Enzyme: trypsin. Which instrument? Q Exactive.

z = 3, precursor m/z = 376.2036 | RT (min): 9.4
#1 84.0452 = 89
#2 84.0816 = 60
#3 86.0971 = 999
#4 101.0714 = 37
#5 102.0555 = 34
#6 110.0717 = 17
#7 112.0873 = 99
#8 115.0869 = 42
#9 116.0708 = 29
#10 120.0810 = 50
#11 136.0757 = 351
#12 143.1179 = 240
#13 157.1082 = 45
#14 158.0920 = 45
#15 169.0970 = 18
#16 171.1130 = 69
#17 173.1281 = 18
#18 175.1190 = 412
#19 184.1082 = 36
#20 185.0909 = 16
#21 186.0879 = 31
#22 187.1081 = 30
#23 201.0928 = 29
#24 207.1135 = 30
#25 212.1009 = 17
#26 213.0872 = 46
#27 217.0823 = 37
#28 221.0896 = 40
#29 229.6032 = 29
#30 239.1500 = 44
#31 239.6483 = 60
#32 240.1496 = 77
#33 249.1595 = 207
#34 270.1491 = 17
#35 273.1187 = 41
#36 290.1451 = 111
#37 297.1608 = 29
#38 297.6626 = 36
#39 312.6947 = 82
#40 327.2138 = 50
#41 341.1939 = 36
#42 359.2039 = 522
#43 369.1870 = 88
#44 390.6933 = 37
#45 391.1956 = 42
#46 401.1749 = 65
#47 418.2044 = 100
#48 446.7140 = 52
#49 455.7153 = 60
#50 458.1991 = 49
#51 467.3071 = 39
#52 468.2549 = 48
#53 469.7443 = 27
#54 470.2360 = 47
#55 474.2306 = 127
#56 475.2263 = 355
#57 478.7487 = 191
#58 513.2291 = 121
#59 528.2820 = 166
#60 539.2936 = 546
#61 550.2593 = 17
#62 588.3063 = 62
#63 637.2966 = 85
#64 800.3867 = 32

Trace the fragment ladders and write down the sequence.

Precursor neutral mass is 1125.589 Da (m/z 376.2036, charge state 3+).

The y series goes from the C-terminus, and its starting value is water plus a proton (19.018):
y1 175.1190: +156.1012 = R
y2 290.1451: +115.0261 = D
y3 418.2044: +128.0593 = Q
y4 475.2263: +57.0219 = G
y5 588.3063: +113.0800 = L/I
y7 800.3867: +212.0804 = a gap (could be D + P, in either order)
MH+ - last y ion: 326.21 = unidentified residues

b ladder from the N-terminus, baseline proton = 1.007:
b2 171.1130: +170.1057 = a gap (could be A + V, or G + L/I, in either order)
b3 327.2138: +156.1008 = R
b5 539.2936: +212.0798 = a gap (could be D + P, in either order)

Putting the steps together: (170.1057 Da)R(212.0798 Da)LGQDR. This is not a full sequence. Leu and Ile weigh the same, so both are written L.

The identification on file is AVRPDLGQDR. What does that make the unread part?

170.1057: AV, 170.106 by calculation
212.0798: PD, 212.080 by calculation
Total: 1125.589 Da calculated, 1125.589 Da from the precursor.

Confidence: 99%
Peak annotations: 175.12 y1 | 290.15 y2 | 418.20 y3 | 475.23 y4 | 588.31 y5 | 800.39 y7 | 478.75 y8 2+ | 528.28 y9 2+ | 171.11 b2 | 327.21 b3 | 539.29 b5 | 270.15 b5 2+ | 157.11 y1-H2O | 158.09 y1-NH3 | 273.12 y2-NH3 | 401.17 y3-NH3 | 201.09 y3-NH3 2+ | 458.20 y4-NH3 | 229.60 y4-NH3 2+ | 469.74 y8-H2O 2+ | 470.24 y8-NH3 2+ | 143.12 a2 | 185.09 int(PD-CO) | 186.09 int(GQ) | 213.09 int(PD) | 369.19 int(RPD) | 468.25 int(VRPD) | 84.05 imm Q-NH3 | 86.10 imm L/I | 101.07 imm Q | 112.09 imm R-NH3